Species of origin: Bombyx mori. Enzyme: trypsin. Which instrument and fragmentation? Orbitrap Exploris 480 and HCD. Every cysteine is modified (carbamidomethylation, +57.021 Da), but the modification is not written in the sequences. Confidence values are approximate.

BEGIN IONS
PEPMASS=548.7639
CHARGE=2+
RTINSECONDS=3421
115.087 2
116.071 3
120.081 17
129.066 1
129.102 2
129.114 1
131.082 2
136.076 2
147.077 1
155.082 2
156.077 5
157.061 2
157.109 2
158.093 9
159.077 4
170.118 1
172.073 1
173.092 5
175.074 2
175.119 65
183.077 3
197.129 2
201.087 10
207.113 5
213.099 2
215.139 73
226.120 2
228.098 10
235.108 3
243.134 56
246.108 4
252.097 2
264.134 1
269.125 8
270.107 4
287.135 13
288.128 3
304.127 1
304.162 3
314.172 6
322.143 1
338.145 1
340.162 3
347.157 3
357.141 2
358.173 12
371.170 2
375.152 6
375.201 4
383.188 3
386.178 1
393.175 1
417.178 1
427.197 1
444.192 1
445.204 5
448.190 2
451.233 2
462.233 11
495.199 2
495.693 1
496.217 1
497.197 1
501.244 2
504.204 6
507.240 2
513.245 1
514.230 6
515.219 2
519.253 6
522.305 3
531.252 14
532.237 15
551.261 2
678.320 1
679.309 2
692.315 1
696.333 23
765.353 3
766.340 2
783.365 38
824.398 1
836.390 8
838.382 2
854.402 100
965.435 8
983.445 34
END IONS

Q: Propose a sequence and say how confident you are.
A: IEASFSSAER (90%)

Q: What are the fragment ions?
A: 120.081 [F immonium] | 129.114 [R immonium] | 131.082 [internal-AS-28] | 147.077 [internal-SS-28] | 157.061 [internal-SS-18] | 157.109 [y1-18] | 158.093 [y1-17] | 159.077 [internal-AS] | 173.092 [internal-EA-28] | 175.074 [internal-SS] | 175.119 [y1] | 183.077 [internal-EA-18] | 201.087 [internal-EA] | 207.113 [internal-SF-28] | 215.139 [a2] | 228.098 [internal-SSA-18] | 235.108 [internal-SF] | 243.134 [b2] | 246.108 [internal-SSA] | 287.135 [y2-17] | 304.127 [internal-SFS-18] | 304.162 [y2] | 314.172 [b3] | 322.143 [internal-SFS] | 358.173 [y3-17] | 375.152 [internal-SSAE] | 375.201 [y3] | 393.175 [internal-ASFS] | 445.204 [y4-17] | 462.233 [y4] | 531.252 [y5-18] | 532.237 [y5-17] | 678.320 [y6-18] | 679.309 [y6-17] | 696.333 [y6] | 765.353 [y7-18] | 766.340 [y7-17] | 783.365 [y7] | 836.390 [y8-18] | 854.402 [y8] | 965.435 [y9-18] | 983.445 [y9]

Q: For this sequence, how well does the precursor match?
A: The deviation from the calculated m/z of 548.7671 is -5.8 ppm.

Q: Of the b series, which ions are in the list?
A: b2 and b3.

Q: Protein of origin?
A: Vitellogenin (VG, Q27309), residues 828 to 837 (not unique: other genes encoding it, 1).